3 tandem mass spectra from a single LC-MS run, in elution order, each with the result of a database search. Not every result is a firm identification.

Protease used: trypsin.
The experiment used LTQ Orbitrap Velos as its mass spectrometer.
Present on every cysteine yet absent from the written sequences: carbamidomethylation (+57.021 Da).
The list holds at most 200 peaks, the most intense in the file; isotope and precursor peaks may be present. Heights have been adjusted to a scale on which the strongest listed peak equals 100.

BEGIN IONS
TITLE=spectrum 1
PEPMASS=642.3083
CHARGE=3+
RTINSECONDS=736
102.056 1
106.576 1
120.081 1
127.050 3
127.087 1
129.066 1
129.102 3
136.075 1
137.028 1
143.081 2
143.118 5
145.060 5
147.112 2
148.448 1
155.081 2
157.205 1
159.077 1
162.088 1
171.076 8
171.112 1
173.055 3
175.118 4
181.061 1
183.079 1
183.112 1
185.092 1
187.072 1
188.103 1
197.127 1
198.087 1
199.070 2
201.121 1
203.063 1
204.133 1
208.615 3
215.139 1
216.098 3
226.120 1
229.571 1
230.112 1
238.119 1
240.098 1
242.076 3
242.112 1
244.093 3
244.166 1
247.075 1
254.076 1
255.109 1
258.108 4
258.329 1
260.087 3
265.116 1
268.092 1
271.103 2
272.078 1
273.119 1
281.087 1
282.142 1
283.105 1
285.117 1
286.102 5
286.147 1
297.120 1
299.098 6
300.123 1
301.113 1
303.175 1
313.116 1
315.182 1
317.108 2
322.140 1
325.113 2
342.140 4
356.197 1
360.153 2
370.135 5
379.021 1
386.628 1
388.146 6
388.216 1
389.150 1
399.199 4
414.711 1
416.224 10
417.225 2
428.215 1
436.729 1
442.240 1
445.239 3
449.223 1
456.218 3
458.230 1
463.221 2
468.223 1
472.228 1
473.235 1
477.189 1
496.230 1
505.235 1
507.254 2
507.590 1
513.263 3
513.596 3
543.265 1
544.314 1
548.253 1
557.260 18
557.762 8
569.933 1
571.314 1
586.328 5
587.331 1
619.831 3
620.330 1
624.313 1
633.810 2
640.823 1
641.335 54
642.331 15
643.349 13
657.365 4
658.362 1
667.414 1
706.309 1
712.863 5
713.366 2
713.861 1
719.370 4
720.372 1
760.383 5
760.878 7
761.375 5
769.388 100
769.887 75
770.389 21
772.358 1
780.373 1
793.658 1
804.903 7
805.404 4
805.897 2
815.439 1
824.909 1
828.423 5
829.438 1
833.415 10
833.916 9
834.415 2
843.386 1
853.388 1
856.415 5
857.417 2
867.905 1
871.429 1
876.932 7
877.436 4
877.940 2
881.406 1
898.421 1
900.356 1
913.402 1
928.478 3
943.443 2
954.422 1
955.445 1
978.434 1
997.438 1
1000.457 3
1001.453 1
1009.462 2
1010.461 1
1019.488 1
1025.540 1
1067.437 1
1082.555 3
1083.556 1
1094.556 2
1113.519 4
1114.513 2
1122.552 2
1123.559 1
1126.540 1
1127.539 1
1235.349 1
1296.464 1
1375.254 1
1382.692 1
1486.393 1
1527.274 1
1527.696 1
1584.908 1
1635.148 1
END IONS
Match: GDSGAP(+15.99)GERGPP(+15.99)GTAGIP(+15.99)GAR, likely, 75%
Ion assignments:
769.388 y16++
769.887 y16++ M+1
770.389 y16++ M+2
416.224 y4
833.415 y18++
833.916 y18++ M+1
171.076 internal-P(+15.99)G
804.903 y17++
876.932 y19++
760.878 y16-NH3++
388.146 b5
299.098 b4-H2O
586.328 y6
712.863 y15++
760.383 y16-H2O++
145.060 a2
761.375 y16-NH3++ M+1
143.118 internal-GI-CO
370.135 b5-H2O
399.199 y4-NH3
877.436 y19++ M+1
805.404 y17++ M+1
657.365 y7
175.118 y1
1082.555 y12
928.478 y10
619.831 y13++
513.263 internal-P(+15.99)GTAGI
260.087 b3
173.055 b2
456.218 internal-P(+15.99)GER
208.615 y4++
242.076 b3-H2O
216.098 internal-SGA
360.153 a5
713.366 y15++ M+1
834.415 y18++ M+2
317.108 b4
155.081 internal-GP
417.225 y4 M+1
877.940 y19++ M+2
143.081 internal-P(+15.99)G-CO
389.150 b5 M+1
620.330 y13++ M+1
242.112 internal-GAP(+15.99)
815.439 y9
1025.540 y11
713.861 y15++ M+2
658.362 y7 M+1
230.112 internal-GTA
129.066 internal-GA
587.331 y6 M+1
171.112 internal-GI
1083.556 y12 M+1
824.909 y18-NH3++
997.438 b11
187.072 internal-GE
185.092 internal-AP(+15.99)
303.175 y3
203.063 internal-DS
127.087 internal-GP-CO
198.087 internal-SGA-H2O
102.056 imm E
286.147 y3-NH3
159.077 internal-GT

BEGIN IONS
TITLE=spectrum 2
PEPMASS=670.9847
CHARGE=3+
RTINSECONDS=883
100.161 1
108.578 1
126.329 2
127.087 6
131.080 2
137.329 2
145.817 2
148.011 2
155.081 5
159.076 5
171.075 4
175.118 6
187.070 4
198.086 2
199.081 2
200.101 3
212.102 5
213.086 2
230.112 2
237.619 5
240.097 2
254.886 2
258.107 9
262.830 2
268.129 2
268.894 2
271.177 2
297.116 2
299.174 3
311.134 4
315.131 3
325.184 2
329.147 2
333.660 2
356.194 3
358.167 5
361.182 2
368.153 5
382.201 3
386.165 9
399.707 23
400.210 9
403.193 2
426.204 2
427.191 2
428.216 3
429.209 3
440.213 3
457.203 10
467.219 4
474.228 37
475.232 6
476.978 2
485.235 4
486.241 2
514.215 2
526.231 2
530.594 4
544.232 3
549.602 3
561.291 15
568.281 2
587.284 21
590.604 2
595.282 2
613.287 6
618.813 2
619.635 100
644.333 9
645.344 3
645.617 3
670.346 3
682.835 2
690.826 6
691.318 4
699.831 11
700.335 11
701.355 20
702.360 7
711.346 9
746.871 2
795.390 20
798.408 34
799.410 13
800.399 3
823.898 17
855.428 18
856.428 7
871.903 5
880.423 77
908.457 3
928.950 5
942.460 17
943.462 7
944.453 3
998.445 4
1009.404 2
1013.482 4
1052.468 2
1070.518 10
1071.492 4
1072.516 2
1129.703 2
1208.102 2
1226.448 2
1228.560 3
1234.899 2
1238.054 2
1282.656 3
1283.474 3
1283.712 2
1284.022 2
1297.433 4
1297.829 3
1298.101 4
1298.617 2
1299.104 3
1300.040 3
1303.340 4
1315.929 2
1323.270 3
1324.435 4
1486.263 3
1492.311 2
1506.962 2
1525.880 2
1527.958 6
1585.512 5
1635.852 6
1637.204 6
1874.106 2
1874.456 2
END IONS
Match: GEAGAVGAP(+15.99)GSAGASGPGGLP(+15.99)GER, likely, 70%
Ion assignments:
474.228 y4
798.408 y8
399.707 y8++
701.355 y7
855.428 y9
942.460 y10
799.410 y8 M+1
700.335 y16++ M+1
699.831 y16++
1070.518 y12
457.203 y4-NH3
644.333 y6
400.210 y8++ M+1
258.107 b3
386.165 b5
702.360 y7 M+1
943.462 y10 M+1
856.428 y9 M+1
690.826 y16-H2O++
175.118 y1
613.287 b8
475.232 y4 M+1
212.102 internal-GPG
237.619 y4++
368.153 b5-H2O
358.167 a5
159.076 a2
187.070 b2
485.235 b6
467.219 b6-H2O
998.445 b13
691.318 y16-NH3++
315.131 b4
200.101 internal-AGA
428.216 y9++
297.116 b4-H2O
486.241 b6 M+1
240.097 b3-H2O
325.184 internal-PGGL
329.147 internal-EAGA
361.182 y3
595.282 b8-H2O
230.112 a3

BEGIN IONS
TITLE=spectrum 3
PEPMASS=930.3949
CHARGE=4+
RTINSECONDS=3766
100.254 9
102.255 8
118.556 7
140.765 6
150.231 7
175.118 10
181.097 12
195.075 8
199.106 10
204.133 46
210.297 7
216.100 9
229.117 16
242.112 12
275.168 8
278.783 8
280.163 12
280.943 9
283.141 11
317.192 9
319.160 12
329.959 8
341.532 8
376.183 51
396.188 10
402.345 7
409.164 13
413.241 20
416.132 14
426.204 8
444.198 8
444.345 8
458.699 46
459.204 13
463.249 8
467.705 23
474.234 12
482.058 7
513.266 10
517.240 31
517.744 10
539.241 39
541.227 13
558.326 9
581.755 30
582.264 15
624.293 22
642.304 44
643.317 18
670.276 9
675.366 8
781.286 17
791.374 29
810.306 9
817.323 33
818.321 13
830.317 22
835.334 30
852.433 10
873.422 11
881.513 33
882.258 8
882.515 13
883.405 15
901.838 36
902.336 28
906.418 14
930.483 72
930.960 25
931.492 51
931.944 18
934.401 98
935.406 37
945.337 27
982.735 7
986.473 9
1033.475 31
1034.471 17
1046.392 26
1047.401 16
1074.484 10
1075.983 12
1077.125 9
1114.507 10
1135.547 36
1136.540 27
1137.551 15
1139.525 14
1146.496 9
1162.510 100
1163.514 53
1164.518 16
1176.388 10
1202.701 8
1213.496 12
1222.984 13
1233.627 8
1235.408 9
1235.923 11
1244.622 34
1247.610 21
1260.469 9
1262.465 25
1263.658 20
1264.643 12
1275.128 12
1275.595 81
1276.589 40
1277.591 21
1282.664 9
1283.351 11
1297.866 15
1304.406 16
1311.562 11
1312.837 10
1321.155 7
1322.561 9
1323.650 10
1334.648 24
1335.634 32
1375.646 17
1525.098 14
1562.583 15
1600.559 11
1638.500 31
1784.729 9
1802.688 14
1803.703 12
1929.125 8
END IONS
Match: RCSETGGSVVELPTVSQEPSGPSDSETDCMYGN(+0.98)GK, probable, 90%
Ion assignments:
1162.510 b11
934.401 b9
1275.595 b12
1163.514 b11 M+1
376.183 y4
204.133 y2
458.699 b9-H2O++
642.304 internal-PTVSQE
1276.589 b12 M+1
539.241 y5
935.406 b9 M+1
901.838 y17++
817.323 b8-H2O
517.240 b10++
1033.475 b10
581.755 b11++
835.334 b8
902.336 y17++ M+1
945.337 y8
1046.392 y9
1262.465 y11
467.705 b9++
830.317 y7
1277.591 b12 M+2
1034.471 b10 M+1
781.286 y14++
1164.518 b11 M+2
1047.401 y9 M+1
229.117 internal-VE
1802.688 y17
541.227 internal-PSGPSD
459.204 b9-H2O++ M+1
409.164 b8-H2O++
818.321 b8-H2O M+1
1213.496 y23-H2O++
181.097 internal-PT-H2O
1803.703 y17 M+1
319.160 y3
242.112 internal-PSG
1600.559 y15-H2O
517.744 b10++ M+1
513.266 internal-PTVSQ
199.106 internal-PT
670.276 y6